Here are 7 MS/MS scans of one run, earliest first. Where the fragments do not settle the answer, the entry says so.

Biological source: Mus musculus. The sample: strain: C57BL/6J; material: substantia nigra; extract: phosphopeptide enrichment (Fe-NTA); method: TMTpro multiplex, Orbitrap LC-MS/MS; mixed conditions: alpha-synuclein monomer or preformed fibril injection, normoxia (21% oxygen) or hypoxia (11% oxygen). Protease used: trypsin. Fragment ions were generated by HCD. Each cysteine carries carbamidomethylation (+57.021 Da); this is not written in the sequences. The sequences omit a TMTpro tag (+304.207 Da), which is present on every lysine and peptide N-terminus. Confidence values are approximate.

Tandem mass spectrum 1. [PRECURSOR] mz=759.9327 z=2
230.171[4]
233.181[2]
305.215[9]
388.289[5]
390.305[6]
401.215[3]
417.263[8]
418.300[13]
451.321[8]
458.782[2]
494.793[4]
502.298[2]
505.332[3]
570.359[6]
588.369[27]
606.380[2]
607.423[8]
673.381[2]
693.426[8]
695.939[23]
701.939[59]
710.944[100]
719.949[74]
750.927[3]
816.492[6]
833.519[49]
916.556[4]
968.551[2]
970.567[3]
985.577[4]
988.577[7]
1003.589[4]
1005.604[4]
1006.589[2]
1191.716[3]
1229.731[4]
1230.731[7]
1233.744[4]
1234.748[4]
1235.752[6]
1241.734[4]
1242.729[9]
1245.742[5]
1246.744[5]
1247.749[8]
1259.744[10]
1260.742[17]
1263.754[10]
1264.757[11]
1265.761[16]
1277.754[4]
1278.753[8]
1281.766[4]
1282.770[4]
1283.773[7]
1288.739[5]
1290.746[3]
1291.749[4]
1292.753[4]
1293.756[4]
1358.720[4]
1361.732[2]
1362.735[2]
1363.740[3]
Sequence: IST[Phospho]PERK
Posterior probability: 99%
Ions assigned:
305.215 → tag ion
390.305 → a1
417.263 → y4++
418.300 → b1
451.321 → y1
458.782 → y5-H3PO4++
502.298 → y6-H3PO4++
505.332 → b2
588.369 → b3-H3PO4
607.423 → y2
710.944 → precursor-H3PO4++
750.927 → precursor-H2O++
816.492 → y4-NH3
833.519 → y4
916.556 → y5-H3PO4
970.567 → b6-H3PO4
1003.589 → y6-H3PO4

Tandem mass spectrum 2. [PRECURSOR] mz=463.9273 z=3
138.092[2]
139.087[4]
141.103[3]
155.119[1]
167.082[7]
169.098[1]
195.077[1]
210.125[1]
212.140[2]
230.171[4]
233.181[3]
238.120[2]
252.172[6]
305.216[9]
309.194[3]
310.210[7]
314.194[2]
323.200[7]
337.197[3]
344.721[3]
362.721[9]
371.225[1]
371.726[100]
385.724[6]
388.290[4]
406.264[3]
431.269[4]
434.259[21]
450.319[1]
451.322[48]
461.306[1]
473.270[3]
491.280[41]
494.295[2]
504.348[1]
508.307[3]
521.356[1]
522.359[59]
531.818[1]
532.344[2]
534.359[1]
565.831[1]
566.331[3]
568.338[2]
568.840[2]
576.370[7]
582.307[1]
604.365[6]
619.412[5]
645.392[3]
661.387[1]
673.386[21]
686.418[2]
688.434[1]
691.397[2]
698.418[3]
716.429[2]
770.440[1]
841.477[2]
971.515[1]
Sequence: EGLS[Phospho]PAK
Posterior probability: 99%
Ions assigned:
141.103 → internal PA-CO
169.098 → internal PA
305.216 → tag ion
310.210 → y3++
344.721 → y4-H3PO4++
406.264 → a1
431.269 → precursor-H3PO4+++
434.259 → b1
451.322 → y1
473.270 → b2-H2O
491.280 → b2
504.348 → y2-H2O
522.359 → y2
576.370 → a3
604.365 → b3
619.412 → y3
673.386 → b4-H3PO4
688.434 → y4-H3PO4
770.440 → b5-H3PO4
841.477 → b6-H3PO4

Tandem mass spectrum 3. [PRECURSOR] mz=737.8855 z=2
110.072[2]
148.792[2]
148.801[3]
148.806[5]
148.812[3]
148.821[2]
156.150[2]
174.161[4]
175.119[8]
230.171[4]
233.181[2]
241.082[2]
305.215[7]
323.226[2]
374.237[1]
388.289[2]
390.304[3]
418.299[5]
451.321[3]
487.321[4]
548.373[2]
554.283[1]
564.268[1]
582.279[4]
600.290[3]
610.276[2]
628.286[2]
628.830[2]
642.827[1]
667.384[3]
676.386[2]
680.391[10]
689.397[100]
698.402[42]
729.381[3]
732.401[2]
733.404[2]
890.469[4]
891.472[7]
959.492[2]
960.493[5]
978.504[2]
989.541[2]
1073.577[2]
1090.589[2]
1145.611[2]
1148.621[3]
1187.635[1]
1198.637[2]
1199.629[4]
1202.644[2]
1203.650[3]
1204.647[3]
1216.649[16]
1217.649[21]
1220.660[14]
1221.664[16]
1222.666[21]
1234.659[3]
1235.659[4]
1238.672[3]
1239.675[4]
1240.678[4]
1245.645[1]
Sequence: LS[Phospho]GTGSAGATIR
Posterior probability: 90%
Ions assigned:
175.119 → y1
305.215 → tag ion
390.304 → a1
418.299 → b1
487.321 → b2-H3PO4
729.381 → precursor-NH3++
732.401 → y8
890.469 → y10
959.492 → y11-H3PO4

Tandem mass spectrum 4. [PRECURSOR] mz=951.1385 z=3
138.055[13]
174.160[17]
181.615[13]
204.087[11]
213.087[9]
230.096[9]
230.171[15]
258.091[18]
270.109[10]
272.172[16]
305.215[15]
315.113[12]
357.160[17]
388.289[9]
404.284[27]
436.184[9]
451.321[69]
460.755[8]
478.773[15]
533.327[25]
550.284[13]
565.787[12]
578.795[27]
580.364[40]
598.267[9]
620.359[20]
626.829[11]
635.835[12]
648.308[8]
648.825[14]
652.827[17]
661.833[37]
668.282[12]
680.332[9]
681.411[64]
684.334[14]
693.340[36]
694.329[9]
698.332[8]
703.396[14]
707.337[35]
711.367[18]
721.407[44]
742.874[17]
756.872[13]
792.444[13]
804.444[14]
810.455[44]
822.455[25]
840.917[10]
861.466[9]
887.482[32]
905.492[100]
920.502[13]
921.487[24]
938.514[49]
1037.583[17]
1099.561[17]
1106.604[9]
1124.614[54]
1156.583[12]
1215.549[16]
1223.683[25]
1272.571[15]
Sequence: VESTTT[Phospho]PDGPCVVSVQETEK
Posterior probability: 98%
Ions assigned:
213.087 → internal PD
230.096 → internal PC-CO
258.091 → internal PC
270.109 → internal PDG
305.215 → tag ion
315.113 → internal GPC
357.160 → internal PCV
404.284 → b1
451.321 → y1
460.755 → y5-H2O++
533.327 → b2
580.364 → y2
620.359 → b3
681.411 → y3
703.396 → b4-H2O
721.407 → b4
792.444 → y4-H2O
804.444 → b5-H2O
810.455 → y4
822.455 → b5
905.492 → b6-H3PO4
920.502 → y5-H2O
921.487 → y5-NH3
938.514 → y5
1037.583 → y6
1106.604 → y7-H2O
1124.614 → y7
1215.549 → b8
1223.683 → y8
1272.571 → b9

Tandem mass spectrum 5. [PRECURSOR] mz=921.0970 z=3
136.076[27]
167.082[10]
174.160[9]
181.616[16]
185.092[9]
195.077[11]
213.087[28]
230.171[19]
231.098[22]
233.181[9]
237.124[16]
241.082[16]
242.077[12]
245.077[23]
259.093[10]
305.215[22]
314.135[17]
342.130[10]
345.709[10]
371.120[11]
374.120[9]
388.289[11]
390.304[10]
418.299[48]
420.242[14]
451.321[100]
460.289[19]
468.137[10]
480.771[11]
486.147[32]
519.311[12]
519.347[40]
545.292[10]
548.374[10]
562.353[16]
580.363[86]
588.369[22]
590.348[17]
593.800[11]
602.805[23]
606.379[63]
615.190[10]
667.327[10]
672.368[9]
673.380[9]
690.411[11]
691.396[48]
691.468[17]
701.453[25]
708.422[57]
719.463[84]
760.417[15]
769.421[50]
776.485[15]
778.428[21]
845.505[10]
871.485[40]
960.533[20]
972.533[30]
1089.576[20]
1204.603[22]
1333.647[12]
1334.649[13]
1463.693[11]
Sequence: DVATSPIS[Phospho]PTENNTT[Phospho]PPDALTR
Posterior probability: 50%
Not ruled out: DVATSPIS[Phospho]PTENNT[Phospho]TPPDALTR (15%); DVATSPIS[Phospho]PT[Phospho]ENNTTPPDALTR (10%); DVATS[Phospho]PIS[Phospho]PTENNTTPPDALTR (5%)
Ions assigned, assuming the first:
305.215 → tag ion
420.242 → b1
460.289 → y4
519.311 → b2
562.353 → a3
590.348 → b3
672.368 → y6
673.380 → b4-H2O
691.396 → b4
760.417 → b5-H2O
769.421 → y7
778.428 → b5

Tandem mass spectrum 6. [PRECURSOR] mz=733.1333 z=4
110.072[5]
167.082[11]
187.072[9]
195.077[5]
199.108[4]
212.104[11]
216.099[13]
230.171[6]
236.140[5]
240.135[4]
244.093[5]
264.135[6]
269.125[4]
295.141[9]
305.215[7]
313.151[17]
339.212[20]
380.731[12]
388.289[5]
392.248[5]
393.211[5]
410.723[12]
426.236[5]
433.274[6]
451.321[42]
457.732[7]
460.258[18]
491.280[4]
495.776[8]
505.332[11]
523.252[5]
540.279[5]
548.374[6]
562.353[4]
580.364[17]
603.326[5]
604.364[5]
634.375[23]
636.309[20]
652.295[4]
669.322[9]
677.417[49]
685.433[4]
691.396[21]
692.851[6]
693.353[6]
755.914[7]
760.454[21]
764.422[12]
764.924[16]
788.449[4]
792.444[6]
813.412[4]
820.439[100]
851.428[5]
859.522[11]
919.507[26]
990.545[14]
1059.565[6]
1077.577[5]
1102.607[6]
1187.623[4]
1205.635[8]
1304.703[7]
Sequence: SLEGEVASQVPNTLNEVT[Phospho]PEK
Posterior probability: 99%
Ions assigned:
187.072 → internal EG
212.104 → internal PN
216.099 → internal SQ
244.093 → internal NE
295.141 → internal PNT-H2O
305.215 → tag ion
313.151 → internal PNT
339.212 → y3++
380.731 → y4-H3PO4++
392.248 → b1
426.236 → internal PNTL
451.321 → y1
505.332 → b2
540.279 → internal PNTLN
562.353 → y2-H2O
580.364 → y2
634.375 → b3
669.322 → internal PNTLNE
677.417 → y3
691.396 → b4
760.454 → y4-H3PO4
764.422 → y11-H3PO4++
764.924 → y11-H3PO4++ M+1
792.444 → a5
813.412 → y11++
820.439 → b5
859.522 → y5-H3PO4
919.507 → b6
990.545 → b7
1059.565 → b8-H2O
1077.577 → b8
1102.607 → y7-H3PO4
1187.623 → b9-H2O
1205.635 → b9
1304.703 → b10

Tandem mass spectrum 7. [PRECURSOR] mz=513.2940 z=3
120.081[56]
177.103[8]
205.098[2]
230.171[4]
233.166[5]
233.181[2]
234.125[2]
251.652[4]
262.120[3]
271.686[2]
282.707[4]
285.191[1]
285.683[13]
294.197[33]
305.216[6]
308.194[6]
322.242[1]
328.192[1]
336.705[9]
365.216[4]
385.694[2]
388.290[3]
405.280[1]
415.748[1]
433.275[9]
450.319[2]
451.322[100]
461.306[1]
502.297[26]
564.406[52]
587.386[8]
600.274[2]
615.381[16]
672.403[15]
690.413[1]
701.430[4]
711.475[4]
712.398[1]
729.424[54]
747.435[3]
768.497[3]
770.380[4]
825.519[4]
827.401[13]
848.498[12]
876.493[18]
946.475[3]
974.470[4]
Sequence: QS[Phospho]LGGFLK
Posterior probability: 99%
Ions assigned:
120.081 → immonium F
177.103 → internal GF-CO
205.098 → internal GF
262.120 → internal GGF
282.707 → y2++
305.216 → tag ion
405.280 → a1
433.275 → b1
451.322 → y1
502.297 → b2-H3PO4
564.406 → y2
600.274 → b2
615.381 → b3-H3PO4
672.403 → b4-H3PO4
711.475 → y3
729.424 → b5-H3PO4
768.497 → y4
770.380 → b4
825.519 → y5
827.401 → b5
876.493 → b6-H3PO4
946.475 → a6
974.470 → b6